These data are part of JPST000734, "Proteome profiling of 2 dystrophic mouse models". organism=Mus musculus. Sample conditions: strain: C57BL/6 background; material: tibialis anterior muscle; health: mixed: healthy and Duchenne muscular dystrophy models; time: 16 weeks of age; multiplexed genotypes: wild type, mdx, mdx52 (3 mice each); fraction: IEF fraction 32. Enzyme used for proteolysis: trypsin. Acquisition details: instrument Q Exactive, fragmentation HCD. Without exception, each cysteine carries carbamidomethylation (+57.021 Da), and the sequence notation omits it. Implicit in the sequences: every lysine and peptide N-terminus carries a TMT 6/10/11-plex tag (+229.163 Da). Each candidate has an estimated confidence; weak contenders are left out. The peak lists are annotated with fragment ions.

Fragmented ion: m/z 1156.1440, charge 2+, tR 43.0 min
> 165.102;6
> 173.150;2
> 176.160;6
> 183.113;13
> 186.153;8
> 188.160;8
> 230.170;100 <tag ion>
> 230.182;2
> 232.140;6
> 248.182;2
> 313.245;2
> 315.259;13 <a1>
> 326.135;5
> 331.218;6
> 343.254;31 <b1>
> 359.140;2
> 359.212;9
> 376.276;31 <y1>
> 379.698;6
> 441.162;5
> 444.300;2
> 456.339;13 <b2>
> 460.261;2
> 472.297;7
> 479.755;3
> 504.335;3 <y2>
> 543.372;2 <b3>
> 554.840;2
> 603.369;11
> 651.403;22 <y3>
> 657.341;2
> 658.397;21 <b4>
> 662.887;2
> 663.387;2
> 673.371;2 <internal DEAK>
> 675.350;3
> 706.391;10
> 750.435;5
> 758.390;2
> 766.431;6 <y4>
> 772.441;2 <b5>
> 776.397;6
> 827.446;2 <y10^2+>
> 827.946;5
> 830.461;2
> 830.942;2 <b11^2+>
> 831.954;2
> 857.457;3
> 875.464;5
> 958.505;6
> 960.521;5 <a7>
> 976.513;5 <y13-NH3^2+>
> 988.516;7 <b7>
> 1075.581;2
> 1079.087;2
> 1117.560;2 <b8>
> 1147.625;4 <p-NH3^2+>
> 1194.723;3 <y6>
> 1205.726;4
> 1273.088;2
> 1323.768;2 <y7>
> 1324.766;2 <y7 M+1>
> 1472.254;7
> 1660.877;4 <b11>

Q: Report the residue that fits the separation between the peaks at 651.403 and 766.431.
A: The two peaks differ by 115.028; this matches aspartate (D), residue mass 115.027.

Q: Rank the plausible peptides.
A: LLSDNTDEAKDFQK (confident, 99%)